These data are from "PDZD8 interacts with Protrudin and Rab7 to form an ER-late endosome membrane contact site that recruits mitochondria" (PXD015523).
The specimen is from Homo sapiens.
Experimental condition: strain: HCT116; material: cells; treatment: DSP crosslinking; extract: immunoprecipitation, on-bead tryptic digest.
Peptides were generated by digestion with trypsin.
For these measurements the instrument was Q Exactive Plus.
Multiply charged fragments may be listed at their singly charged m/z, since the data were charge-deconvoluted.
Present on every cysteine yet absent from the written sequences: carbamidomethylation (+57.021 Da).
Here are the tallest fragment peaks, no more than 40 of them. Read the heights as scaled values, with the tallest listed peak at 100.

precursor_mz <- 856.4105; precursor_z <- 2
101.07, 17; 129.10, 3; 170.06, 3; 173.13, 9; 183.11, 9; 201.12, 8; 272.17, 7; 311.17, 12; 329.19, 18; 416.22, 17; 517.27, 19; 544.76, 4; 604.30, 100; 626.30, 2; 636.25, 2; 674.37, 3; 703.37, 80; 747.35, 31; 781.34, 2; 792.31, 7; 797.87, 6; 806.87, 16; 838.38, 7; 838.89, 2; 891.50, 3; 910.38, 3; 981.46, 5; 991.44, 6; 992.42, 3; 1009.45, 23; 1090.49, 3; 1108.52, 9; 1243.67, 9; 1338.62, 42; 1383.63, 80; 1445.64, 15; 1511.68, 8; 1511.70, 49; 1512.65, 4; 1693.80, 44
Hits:
* KLCAMVADNPSYNTK (60%)
Neutral mass: 1710.806 Da
Labelled peaks:
129.10	y1-H2O
604.30	b5
703.37	b6
991.44	y9-H2O
992.42	y9-NH3
1009.45	y9
1108.52	y10